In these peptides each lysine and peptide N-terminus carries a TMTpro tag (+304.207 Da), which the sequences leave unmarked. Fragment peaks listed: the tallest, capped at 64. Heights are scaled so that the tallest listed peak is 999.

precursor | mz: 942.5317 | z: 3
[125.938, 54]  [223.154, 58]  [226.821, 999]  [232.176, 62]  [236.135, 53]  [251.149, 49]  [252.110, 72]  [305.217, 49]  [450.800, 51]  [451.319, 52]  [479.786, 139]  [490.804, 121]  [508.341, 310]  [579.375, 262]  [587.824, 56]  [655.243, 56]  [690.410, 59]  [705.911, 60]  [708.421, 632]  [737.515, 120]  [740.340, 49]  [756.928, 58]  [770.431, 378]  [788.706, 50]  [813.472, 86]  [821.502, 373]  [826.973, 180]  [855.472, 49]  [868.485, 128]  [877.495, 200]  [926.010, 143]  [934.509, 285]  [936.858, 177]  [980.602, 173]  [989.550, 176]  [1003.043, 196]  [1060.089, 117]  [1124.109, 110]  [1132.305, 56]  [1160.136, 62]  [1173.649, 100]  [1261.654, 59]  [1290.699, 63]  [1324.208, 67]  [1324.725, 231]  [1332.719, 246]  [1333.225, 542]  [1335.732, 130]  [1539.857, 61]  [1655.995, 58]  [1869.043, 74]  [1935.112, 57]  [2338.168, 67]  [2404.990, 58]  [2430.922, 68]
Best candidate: KQDLTSEEITNHIEAGK
Match probability: 99%
Mods: only the fixed ones | Mass error: -0.7 ppm | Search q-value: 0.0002 | Precursor neutral mass: 2824.573 Da
Peak assignments: int HI-CO at 223.15, int HI at 251.15, int NH at 252.11, intact tag at 305.22, y1 at 451.32, y6^2 at 479.79, b3^2 at 490.80, y2 at 508.34, y3 at 579.38, y4-H2O at 690.41, b7^2 at 705.91, y4 at 708.42, b1 at 737.52, b8^2 at 770.43, y5 at 821.50, b9^2 at 826.97, b10-H2O^2 at 868.49, b10^2 at 877.50, b11-NH3^2 at 926.01, b11^2 at 934.51, precursor-NH3^3 at 936.86, b3 at 980.60, b12^2 at 1003.04, b14^2 at 1124.11, y8 at 1173.65, b8 at 1539.86

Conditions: Enzyme used for proteolysis: trypsin. Instrument | Orbitrap Fusion Lumos.